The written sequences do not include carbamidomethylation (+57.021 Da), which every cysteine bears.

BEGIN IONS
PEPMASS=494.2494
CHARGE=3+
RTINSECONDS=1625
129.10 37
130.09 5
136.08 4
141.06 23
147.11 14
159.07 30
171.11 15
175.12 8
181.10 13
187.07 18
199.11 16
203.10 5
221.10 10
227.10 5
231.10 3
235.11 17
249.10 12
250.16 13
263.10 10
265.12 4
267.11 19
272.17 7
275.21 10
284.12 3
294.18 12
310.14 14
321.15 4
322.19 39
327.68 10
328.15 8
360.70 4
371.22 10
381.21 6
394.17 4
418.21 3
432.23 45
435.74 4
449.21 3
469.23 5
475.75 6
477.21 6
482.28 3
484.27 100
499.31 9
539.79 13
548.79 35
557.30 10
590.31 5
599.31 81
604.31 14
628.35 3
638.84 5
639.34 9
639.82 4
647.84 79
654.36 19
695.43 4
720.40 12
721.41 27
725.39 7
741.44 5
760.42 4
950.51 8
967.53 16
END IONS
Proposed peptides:
1. GEPTEPEIEARPR [0.99]
Modifications: none; Molecular formula: C62H101N19O23; Calculated mass: 1479.7318 Da; Error: -3.6 ppm; Bonds covered: 10 of 12; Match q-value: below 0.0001; Protein: Monocarboxylate transporter 3 (SLC16A8, O95907); Protein positions: 486-498; Protein's organism: Homo sapiens; Measured neutral mass: 1479.726 Da
Peak labels: [(159.07, "a2"), (171.11, "int(PT-CO)"), (175.12, "y1"), (181.10, "int(PT-H2O)"), (187.07, "b2"), (199.11, "int(PT)"), (203.10, "int(TE-CO)"), (227.10, "int(EP)"), (231.10, "int(TE)"), (250.16, "y4++"), (272.17, "y2"), (284.12, "b3"), (310.14, "int(EPT-H2O)"), (328.15, "int(EPT)"), (371.22, "y6++"), (432.23, "y11+++"), (435.74, "y7++"), (469.23, "int(EPEI)"), (475.75, "y8-NH3++"), (482.28, "y4-NH3"), (484.27, "y8++"), (499.31, "y4"), (539.79, "y9-H2O++"), (548.79, "y9++"), (590.31, "y10-H2O++"), (599.31, "y10++"), (628.35, "y5"), (638.84, "y11-H2O++"), (647.84, "y11++"), (741.44, "y6"), (967.53, "y8")]

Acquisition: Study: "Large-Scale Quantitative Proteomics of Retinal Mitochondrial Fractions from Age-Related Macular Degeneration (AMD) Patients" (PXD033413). The sample was taken from Homo sapiens. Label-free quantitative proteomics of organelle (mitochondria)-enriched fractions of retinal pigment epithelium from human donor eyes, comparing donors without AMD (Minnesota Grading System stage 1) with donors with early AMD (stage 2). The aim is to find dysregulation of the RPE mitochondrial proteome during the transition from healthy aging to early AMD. Recorded for this sample: material: retinal pigment epithelium, organelle-enriched fraction; clinical group: early AMD (Minnesota Grading System stage 2). The enzyme used for digestion was trypsin. The experiment used Orbitrap Fusion Lumos as its mass spectrometer.